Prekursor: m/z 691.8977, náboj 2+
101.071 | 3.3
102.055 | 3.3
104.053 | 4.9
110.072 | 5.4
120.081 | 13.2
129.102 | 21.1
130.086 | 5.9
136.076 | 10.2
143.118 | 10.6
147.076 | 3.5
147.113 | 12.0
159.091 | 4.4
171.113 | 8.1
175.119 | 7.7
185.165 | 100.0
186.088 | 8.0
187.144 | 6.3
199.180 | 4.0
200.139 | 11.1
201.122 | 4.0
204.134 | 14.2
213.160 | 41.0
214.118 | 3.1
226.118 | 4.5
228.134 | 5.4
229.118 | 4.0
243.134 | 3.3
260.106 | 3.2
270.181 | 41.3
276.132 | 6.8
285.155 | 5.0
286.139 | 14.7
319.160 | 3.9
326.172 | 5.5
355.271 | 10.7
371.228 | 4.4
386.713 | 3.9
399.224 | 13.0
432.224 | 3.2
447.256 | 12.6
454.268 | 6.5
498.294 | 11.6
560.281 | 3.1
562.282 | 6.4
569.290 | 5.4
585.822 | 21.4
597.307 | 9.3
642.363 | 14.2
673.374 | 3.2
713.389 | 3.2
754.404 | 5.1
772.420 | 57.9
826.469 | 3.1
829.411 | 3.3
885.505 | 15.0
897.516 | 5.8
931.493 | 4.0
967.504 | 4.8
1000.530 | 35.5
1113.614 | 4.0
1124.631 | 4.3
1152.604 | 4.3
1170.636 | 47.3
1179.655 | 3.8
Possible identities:
1. VIGIDLPLDKDGK: 99%
Elemental formula: C62H107N15O20
Theoretical neutral mass: 1381.7817 Da
Intensity explained: 75%
Cleavages seen: 11 of 12
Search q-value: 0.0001
Species: Psylliodes chrysocephalus
Observed mass: 1381.781 Da
Residues the ladder does not order: P7-L8
Peak identities: a2+ (185.165), y7+ (772.420), y11+ (1170.636), b3+ (270.181), b2+ (213.160), y9+ (1000.530), y11++ (585.822), y1-H2O+ (129.102), y8+ (885.505), GID internal (286.139), y2+ (204.134), y12++ (642.363), IGID internal (399.224), y4+ (447.256), y1+ (147.113), b5+ (498.294), IG-CO internal (143.118), IG internal (171.113), PLDK internal (454.268), y5+ (562.282), y1-NH3+ (130.086), DLP internal (326.172), PLDKD internal (569.290), y7-H2O+ (754.404), y10+ (1113.614), ID-CO internal (201.122), ID internal (229.118), y3+ (319.160), y7++ (386.713), b11+ (1179.655)

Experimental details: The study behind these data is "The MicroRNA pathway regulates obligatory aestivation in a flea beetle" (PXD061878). The sample is from Psylliodes chrysocephalus. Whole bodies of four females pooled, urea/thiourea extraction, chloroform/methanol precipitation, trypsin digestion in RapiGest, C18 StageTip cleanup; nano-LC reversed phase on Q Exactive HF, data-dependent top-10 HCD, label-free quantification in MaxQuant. Sample details: material: whole body, adult females (pool of 4). The protein sample was treated with trypsin for digestion. The peptide ions were fragmented by HCD.